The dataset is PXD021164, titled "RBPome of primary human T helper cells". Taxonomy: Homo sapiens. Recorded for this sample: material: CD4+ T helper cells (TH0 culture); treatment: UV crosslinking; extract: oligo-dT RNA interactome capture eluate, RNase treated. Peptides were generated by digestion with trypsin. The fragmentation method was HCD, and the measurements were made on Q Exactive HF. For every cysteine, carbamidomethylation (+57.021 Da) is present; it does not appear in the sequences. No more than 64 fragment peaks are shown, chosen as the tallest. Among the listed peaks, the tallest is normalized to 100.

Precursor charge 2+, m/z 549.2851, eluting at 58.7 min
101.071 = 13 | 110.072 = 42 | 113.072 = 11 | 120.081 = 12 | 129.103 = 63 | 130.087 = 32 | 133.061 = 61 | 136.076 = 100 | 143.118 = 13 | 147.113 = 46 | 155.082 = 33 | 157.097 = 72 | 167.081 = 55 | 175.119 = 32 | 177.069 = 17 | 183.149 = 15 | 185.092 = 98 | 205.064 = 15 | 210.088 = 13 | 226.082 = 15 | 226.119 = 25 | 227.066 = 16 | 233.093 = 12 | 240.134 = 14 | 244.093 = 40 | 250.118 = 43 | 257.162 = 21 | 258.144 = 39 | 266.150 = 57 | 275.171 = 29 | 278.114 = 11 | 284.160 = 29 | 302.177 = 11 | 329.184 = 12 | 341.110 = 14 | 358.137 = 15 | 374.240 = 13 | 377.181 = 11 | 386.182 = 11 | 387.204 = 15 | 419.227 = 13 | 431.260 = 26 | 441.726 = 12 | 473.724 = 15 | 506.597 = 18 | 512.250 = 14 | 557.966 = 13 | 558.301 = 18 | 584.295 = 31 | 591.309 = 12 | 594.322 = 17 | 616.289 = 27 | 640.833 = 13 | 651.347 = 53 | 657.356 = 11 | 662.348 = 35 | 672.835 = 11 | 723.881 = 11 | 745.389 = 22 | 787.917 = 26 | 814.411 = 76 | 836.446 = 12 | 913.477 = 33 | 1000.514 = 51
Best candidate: PSVYGYGVQK
Posterior probability: 0.99
Runners-up: -
Elemental formula: C51H76N12O15; Calculated monoisotopic mass: 1096.5553 Da; Share of listed intensity explained: 54%; Bonds covered: 9 of 9; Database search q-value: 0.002; Species: Homo sapiens; Precursor neutral mass: 1096.556 Da; Order not shown by the fragments: none
Peak labels:
101.071 = 13 imm Q | 110.072 = 42 ? | 113.072 = 11 ? | 120.081 = 12 ? | 129.103 = 63 y1-H2O | 130.087 = 32 y1-NH3 | 133.061 = 61 ? | 136.076 = 100 imm Y | 143.118 = 13 ? | 147.113 = 46 y1 | 155.082 = 33 ? | 157.097 = 72 a2 | 167.081 = 55 b2-H2O | 175.119 = 32 ? | 177.069 = 17 ? | 183.149 = 15 ? | 185.092 = 98 b2 | 205.064 = 15 ? | 210.088 = 13 ? | 226.082 = 15 ? | 226.119 = 25 ? | 227.066 = 16 ? | 233.093 = 12 ? | 240.134 = 14 ? | 244.093 = 40 ? | 250.118 = 43 ? | 257.162 = 21 y2-H2O | 258.144 = 39 y2-NH3 | 266.150 = 57 b3-H2O | 275.171 = 29 y2 | 278.114 = 11 GYG internal | 284.160 = 29 b3 | 302.177 = 11 ? | 329.184 = 12 ? | 341.110 = 14 ? | 358.137 = 15 ? | 374.240 = 13 y3 | 377.181 = 11 GYGV internal | 386.182 = 11 ? | 387.204 = 15 ? | 419.227 = 13 ? | 431.260 = 26 y4 | 441.726 = 12 ? | 473.724 = 15 ? | 506.597 = 18 ? | 512.250 = 14 ? | 557.966 = 13 ? | 558.301 = 18 ? | 584.295 = 31 ? | 591.309 = 12 ? | 594.322 = 17 y5 | 616.289 = 27 ? | 640.833 = 13 ? | 651.347 = 53 y6 | 657.356 = 11 ? | 662.348 = 35 ? | 672.835 = 11 ? | 723.881 = 11 ? | 745.389 = 22 ? | 787.917 = 26 ? | 814.411 = 76 y7 | 836.446 = 12 ? | 913.477 = 33 y8 | 1000.514 = 51 y9